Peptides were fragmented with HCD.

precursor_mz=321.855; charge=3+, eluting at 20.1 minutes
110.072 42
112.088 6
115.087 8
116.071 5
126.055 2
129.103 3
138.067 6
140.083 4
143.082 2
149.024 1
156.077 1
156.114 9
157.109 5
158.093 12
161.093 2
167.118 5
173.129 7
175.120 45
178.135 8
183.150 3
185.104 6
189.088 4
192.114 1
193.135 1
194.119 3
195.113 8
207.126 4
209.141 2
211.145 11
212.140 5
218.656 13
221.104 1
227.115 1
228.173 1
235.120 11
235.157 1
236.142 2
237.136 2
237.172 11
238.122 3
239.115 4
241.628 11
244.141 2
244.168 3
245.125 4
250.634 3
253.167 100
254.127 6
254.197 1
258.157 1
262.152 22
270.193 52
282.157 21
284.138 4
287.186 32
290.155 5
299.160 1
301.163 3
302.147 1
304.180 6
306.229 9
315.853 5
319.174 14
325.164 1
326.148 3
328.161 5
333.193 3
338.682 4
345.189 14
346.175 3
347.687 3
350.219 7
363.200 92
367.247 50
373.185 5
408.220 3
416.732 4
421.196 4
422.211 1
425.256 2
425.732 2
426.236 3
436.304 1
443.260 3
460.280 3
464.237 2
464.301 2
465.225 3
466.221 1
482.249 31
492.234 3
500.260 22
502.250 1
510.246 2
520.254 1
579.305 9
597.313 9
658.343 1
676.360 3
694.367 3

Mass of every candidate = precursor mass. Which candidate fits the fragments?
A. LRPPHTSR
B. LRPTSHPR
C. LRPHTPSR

A, that is, LRPPHTSR.

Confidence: 0.99
Assignments:
| m/z | ion |
|---|---|
| 175.120 | y(1) |
| 262.152 | y(2) |
| 363.200 | y(3) |
| 500.260 | y(4) |
| 250.634 | y(4)++ |
| 597.313 | y(5) |
| 299.160 | y(5)++ |
| 694.367 | y(6) |
| 347.687 | y(6)++ |
| 270.193 | b(2) |
| 367.247 | b(3) |
| 464.301 | b(4) |
| 157.109 | y(1)-H2O |
| 158.093 | y(1)-NH3 |
| 244.141 | y(2)-H2O |
| 245.125 | y(2)-NH3 |
| 345.189 | y(3)-H2O |
| 346.175 | y(3)-NH3 |
| 482.249 | y(4)-H2O |
| 241.628 | y(4)-H2O++ |
| 579.305 | y(5)-H2O |
| 290.155 | y(5)-H2O++ |
| 676.360 | y(6)-H2O |
| 338.682 | y(6)-H2O++ |
| 416.732 | y(7)-H2O++ |
| 253.167 | b(2)-NH3 |
| 350.219 | b(3)-NH3 |
| 436.304 | a(4) |
| 315.853 | parent-H2O+++ |
| 161.093 | TS-CO internal |
| 167.118 | PP-CO internal |
| 189.088 | TS internal |
| 195.113 | PP internal |
| 207.126 | PH-CO internal |
| 221.104 | HT-H2O internal |
| 235.120 | PH internal |
| 239.115 | HT internal |
| 326.148 | HTS internal |
| 520.254 | PPHTS internal |
| 110.072 | immonium H |
| 112.088 | immonium R-NH3 |